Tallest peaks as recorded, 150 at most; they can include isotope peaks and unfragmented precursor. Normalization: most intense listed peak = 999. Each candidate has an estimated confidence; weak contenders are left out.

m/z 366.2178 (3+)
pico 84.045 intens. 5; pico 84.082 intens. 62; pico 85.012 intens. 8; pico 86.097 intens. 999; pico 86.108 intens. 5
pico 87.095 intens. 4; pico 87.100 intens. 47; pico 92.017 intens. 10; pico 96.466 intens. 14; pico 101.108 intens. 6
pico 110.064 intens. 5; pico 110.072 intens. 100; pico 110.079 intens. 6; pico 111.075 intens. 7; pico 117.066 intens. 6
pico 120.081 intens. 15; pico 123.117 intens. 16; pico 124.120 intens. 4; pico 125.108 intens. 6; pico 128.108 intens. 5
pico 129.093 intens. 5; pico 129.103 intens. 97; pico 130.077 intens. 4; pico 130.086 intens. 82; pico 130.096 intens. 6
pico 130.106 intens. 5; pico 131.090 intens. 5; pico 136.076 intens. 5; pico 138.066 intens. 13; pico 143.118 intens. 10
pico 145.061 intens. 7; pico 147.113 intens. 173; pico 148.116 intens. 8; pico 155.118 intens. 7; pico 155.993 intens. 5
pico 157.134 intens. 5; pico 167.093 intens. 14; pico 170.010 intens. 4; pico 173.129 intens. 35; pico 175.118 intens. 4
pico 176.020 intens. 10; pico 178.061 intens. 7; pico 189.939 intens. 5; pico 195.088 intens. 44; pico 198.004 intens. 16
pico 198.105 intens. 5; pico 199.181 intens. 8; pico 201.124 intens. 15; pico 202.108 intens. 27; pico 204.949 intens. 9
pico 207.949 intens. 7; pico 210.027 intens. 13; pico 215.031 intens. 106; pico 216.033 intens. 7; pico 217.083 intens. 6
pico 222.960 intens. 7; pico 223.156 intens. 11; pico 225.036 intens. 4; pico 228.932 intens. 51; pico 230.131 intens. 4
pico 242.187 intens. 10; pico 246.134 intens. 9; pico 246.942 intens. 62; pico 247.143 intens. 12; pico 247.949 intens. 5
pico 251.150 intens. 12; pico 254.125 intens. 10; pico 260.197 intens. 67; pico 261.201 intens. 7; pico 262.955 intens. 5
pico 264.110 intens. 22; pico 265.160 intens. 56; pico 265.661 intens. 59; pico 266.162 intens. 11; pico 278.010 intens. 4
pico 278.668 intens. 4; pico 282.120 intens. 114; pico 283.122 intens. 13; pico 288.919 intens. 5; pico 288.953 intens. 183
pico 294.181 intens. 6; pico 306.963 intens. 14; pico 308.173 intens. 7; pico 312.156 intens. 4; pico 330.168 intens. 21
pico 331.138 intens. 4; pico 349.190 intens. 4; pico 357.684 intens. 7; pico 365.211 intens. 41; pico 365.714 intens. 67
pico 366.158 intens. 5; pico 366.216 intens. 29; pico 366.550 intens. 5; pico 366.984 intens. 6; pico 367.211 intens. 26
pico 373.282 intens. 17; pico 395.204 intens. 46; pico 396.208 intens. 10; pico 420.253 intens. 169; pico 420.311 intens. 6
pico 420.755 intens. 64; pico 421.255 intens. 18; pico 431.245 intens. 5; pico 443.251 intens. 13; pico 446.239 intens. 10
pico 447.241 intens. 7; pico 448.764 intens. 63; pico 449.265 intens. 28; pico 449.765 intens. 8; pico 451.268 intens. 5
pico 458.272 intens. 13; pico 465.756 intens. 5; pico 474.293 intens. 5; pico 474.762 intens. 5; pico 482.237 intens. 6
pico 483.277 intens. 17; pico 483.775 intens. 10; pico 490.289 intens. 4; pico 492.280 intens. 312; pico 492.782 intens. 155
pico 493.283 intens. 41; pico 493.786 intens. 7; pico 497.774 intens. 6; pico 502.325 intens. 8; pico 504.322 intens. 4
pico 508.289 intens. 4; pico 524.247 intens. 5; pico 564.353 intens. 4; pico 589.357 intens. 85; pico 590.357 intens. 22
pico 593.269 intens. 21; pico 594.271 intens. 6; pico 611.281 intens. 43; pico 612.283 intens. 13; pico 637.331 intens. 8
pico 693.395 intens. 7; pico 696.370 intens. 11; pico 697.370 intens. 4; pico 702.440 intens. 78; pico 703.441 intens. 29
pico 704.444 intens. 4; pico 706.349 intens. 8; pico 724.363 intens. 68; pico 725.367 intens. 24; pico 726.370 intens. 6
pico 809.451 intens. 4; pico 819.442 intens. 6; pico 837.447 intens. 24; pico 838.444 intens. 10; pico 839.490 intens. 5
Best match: LSGHISEILK (secure, 99%)
Modified residues: none
Calculated mass: 1095.6288 Da
Explained intensity: 74%
Backbone bonds with an ion: 9 of 9
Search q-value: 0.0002
Source protein: glutamine--fructose-6-phosphate transaminase (isomerizing) (WBGene00105940, A0A2A6CML9)
Protein positions: 602-611
Protein's organism: Pristionchus pacificus
Measured neutral mass: 1095.632 Da
Annotation: 84.045 -> imm E-18, 84.082 -> imm K-17, 86.097 -> imm L/I, 87.100 -> imm L/I iso1, 101.108 -> imm K, 110.072 -> imm H, 111.075 -> imm H iso1, 117.066 -> internal SG-28, 129.103 -> y(1)-18, 130.086 -> y(1)-17, 131.090 -> y(1)-17 iso1, 145.061 -> internal SG, 147.113 -> y(1), 148.116 -> y(1) iso1, 167.093 -> internal GH-28, 173.129 -> a(2), 195.088 -> internal GH, 198.105 -> b(4)(2+), 201.124 -> b(2), 217.083 -> internal SE, 223.156 -> internal HI-28, 242.187 -> y(2)-18, 251.150 -> internal HI, 260.197 -> y(2), 261.201 -> y(2) iso1, 264.110 -> internal SGH-18, 282.120 -> internal SGH, 283.122 -> internal SGH iso1, 308.173 -> internal GHI, 312.156 -> internal ISE-18, 330.168 -> internal ISE, 366.216 -> p(3+), 366.550 -> p(3+) iso1, 367.211 -> a(4), 373.282 -> y(3), 395.204 -> b(4), 396.208 -> b(4) iso1, 420.253 -> y(7)(2+), 420.755 -> y(7)(2+) iso1, 421.255 -> y(7)(2+) iso2, 443.251 -> internal ISEI, 448.764 -> y(8)(2+), 449.265 -> y(8)(2+) iso1, 449.765 -> y(8)(2+) iso2, 483.277 -> y(9)-18(2+), 483.775 -> y(9)-18(2+) iso1, 492.280 -> y(9)(2+), 492.782 -> y(9)(2+) iso1, 493.283 -> y(9)(2+) iso2, 493.786 -> y(9)(2+) iso3, 502.325 -> y(4), 508.289 -> b(5), 589.357 -> y(5), 590.357 -> y(5) iso1, 696.370 -> a(7), 697.370 -> a(7) iso1, 702.440 -> y(6), 703.441 -> y(6) iso1, 704.444 -> y(6) iso2, 706.349 -> b(7)-18, 724.363 -> b(7), 725.367 -> b(7) iso1, 726.370 -> b(7) iso2, 809.451 -> a(8), 819.442 -> b(8)-18, 837.447 -> b(8), 838.444 -> b(8) iso1

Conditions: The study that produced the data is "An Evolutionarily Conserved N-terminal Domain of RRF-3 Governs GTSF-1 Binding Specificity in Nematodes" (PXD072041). The study's record names Caenorhabditis briggsae and Pristionchus pacificus. Gravid adult lysate immunoprecipitation; short SDS-PAGE run, in-gel trypsin digestion, StageTip desalting; nano-LC C18 94 min gradient on Q Exactive Plus, top 10 data-dependent acquisition, label-free quantification with MaxQuant. Sample details: material: whole animals (gravid adults); genotype: wild type; treatment: IgG control (rabbit IgG); time: adult; extract: immunoprecipitation. Enzyme: trypsin. The instrument in this experiment was Q Exactive Plus; ions were fragmented by HCD.